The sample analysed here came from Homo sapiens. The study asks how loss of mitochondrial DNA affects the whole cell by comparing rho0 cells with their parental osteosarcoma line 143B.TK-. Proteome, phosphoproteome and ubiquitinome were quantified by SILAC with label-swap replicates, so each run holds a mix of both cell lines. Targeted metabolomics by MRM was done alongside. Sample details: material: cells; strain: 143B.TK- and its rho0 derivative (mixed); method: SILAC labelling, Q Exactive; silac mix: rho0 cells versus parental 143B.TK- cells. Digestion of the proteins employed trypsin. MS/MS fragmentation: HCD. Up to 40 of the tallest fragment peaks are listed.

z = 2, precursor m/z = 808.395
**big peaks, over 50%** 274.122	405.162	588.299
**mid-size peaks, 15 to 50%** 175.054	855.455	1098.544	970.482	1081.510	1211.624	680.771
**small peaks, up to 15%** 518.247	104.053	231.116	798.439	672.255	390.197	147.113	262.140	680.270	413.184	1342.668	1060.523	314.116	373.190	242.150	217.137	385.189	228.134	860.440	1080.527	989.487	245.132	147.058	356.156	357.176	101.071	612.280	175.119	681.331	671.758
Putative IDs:
1. (+43.01)-MVMIQDGPLPTGADK (secure, 99%)
Mods: carbamylation on the N-terminus
Chemical formula: C68H114N18O23S2
Intensity explained: 82%
Precursor neutral mass: 1614.775 Da
Residues the ladder does not order: P8-L9, P10-T11, G12-A13
Annotated peaks:
- 274.122: b2
- 405.162: b3
- 588.299: y6
- 175.054: b1
- 855.455: y9
- 1098.544: y11
- 970.482: y10
- 1081.510: y11-NH3
- 1211.624: y12
- 518.247: b4
- 104.053: imm. M
- 231.116: internal VM
- 798.439: y8
- 390.197: y4
- 147.113: y1
- 262.140: y2
- 1342.668: y13
- 373.190: internal MIQ
- 242.150: internal IQ
- 217.137: internal MI-CO
- 1080.527: y11-H2O
- 245.132: internal MI
- 147.058: a1
- 357.176: internal IQD
- 101.071: imm. Q